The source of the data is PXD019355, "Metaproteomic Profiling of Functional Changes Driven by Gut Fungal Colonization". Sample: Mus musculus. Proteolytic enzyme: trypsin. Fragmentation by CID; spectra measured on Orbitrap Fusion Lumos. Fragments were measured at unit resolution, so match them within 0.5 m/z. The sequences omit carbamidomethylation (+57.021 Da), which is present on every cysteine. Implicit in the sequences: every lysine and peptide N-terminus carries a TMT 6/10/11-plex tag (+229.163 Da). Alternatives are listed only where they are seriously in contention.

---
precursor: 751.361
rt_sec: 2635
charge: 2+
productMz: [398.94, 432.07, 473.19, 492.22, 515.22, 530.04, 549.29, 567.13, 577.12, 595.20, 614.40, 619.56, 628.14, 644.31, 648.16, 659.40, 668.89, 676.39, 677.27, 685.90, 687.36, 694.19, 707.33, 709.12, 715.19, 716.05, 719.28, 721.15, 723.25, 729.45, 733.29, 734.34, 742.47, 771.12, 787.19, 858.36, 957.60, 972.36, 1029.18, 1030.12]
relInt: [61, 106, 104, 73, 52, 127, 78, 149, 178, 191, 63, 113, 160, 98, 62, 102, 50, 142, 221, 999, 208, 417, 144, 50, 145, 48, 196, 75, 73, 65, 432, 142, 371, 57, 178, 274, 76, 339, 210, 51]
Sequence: HEYQANGPEDL
Assignment confidence: secure
PTMs: only the fixed ones
Formula: C62[13C]4H97N16[15N]O23
Matched intensity: 46%
Cleavages seen: 6 of 10
Source protein: Destrin (Dstn, Q9R0P5)
Position in protein: 133-143
Termini: one end was not made by the enzyme
Residues whose order the peaks leave open: H1-Y3, P8-D10
Peak annotations: 473.19 = y4, 515.22 = b7++, 530.04 = y5, 644.31 = y6, 659.40 = b3, 685.90 = b10++, 715.19 = y7, 716.05 = y7 isotope, 742.47 = parent-H2O++, 787.19 = b4, 858.36 = b5, 972.36 = b6, 1029.18 = b7, 1030.12 = b7 isotope